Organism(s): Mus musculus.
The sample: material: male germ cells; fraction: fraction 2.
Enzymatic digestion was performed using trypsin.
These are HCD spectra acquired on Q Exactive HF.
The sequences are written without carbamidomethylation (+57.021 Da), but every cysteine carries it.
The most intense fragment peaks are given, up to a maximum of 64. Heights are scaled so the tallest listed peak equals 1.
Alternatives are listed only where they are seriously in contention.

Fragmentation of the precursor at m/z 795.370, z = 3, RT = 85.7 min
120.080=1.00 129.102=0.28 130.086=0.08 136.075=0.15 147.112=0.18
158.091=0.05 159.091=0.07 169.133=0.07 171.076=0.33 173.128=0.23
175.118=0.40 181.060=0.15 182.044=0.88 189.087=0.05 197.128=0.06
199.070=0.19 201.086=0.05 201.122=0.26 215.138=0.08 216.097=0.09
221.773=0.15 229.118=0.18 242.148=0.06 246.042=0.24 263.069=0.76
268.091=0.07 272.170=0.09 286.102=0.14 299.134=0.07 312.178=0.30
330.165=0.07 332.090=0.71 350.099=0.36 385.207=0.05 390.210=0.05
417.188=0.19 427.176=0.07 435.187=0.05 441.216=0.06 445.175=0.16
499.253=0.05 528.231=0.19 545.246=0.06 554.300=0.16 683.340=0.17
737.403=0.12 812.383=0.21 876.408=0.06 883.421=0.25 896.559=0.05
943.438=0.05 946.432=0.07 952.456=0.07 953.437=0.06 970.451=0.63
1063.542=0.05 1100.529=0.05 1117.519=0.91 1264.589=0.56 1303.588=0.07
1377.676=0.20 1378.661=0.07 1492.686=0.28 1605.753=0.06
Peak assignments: imm. F 120.08 | y9 1117.52 | b2 263.07 | b3-18 332.09 | y8 970.45 | y10 1264.59 | y1 175.12 | b3 350.10 | ST-18 internal 171.08 | y2 312.18 | y12 1492.69 | SI internal 201.12 | y7 883.42 | SI-28 internal 173.13 | y6 812.38 | y11 1377.68 | b2-64 199.07 | LD internal 229.12 | y5 683.34 | b4-18 445.18 | y4 554.30 | b3-64 286.10 | QS internal 216.10 | TL internal 215.14 | TLD internal 330.17 | TL-18 internal 197.13 | y3 441.22 | IQ internal 242.15 | y8-17 953.44 | ST internal 189.09 | AE internal 201.09 | y1-17 158.09 | FSAE internal 435.19
Matches:
1. DM[Oxidation]SIQSTLDLFFSAEELEHR [0.99]
Elemental formula: C103H158N26O37S
Monoisotopic mass: 2383.1002 Da
Share of listed intensity explained: 70%
Backbone bonds with an ion: 14 of 19
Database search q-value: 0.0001
Source protein: Ubiquitin carboxyl-terminal hydrolase 26 (Usp26, Q99MX1)
Taxon: Mus musculus
Neutral mass: 2383.088 Da